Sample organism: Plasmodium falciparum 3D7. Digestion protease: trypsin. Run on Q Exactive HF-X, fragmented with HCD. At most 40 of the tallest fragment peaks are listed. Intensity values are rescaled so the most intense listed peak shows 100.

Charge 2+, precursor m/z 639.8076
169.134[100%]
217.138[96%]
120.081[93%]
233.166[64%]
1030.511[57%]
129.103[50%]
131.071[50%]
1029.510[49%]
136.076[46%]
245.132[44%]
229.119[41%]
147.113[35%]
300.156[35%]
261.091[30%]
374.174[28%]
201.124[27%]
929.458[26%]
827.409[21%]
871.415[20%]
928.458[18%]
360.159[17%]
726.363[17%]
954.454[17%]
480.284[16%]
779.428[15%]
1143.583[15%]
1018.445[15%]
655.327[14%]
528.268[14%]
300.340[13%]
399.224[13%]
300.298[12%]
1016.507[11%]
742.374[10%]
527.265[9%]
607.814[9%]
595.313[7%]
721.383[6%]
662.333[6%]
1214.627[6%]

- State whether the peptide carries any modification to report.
  Yes (oxidation on M3).

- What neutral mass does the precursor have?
  Evaluating 2 × (m/z − 1.00728) gives 1277.601 Da.

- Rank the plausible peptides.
  FLM(ox)EFDYAVK (99%)

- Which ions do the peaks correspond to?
  120.081 is imm. F | 129.103 is y1-H2O | 136.076 is imm. Y | 147.113 is y1 | 233.166 is a2 | 480.284 is y4 | 595.313 is y5 | 742.374 is y6 | 871.415 is y7 | 954.454 is y8-CH4SO | 1018.445 is y8